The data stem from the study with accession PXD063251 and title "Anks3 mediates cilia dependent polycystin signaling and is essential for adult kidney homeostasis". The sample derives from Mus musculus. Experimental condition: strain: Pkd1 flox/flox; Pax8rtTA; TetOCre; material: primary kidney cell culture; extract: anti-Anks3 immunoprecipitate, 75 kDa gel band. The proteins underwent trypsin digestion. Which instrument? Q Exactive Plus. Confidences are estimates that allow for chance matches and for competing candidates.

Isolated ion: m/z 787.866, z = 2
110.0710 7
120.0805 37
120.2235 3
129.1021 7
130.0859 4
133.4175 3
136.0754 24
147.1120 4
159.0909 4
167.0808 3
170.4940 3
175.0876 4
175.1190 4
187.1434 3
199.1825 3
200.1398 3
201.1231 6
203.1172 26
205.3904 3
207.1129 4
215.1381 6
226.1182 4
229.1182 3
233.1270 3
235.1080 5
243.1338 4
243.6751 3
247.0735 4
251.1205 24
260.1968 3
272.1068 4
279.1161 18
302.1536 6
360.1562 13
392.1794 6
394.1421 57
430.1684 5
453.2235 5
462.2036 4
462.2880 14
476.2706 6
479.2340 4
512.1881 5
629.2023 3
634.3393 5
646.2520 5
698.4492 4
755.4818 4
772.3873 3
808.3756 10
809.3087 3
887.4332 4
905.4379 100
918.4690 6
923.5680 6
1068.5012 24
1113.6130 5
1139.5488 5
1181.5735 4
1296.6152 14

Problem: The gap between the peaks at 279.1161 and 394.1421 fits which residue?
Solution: The gap comes to 115.0260. The residue that fits is aspartate (D), residue mass 115.0269.

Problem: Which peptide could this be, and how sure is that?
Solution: {"FMDLYPC(+71.04)SASELK": "90%"}

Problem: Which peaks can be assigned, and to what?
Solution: 120.0805 [immonium F], 129.1021 [y1-H2O], 130.0859 [y1-NH3], 136.0754 [immonium Y], 147.1120 [y1], 201.1231 [internal DL-CO], 215.1381 [internal EL-CO], 229.1182 [internal DL], 243.1338 [internal EL], 247.0735 [internal MD], 251.1205 [a2], 260.1968 [y2], 272.1068 [internal PC(+71.04)], 279.1161 [b2], 360.1562 [internal MDL], 392.1794 [internal DLY], 394.1421 [b3], 453.2235 [y8^2+], 476.2706 [y4], 634.3393 [y6], 646.2520 [internal PC(+71.04)SASE], 808.3756 [y7], 887.4332 [y8-H2O], 905.4379 [y8], 1068.5012 [y9], 1181.5735 [y10], 1296.6152 [y11]

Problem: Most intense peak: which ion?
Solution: The identity of the m/z 905.4379 peak is y8: the last 8 residues (PCSASELK), charge 1+.

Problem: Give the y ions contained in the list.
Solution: y1, y2, y4, y6, y7, y8, y9, y10 and y11.

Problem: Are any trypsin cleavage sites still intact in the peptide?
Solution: None were missed.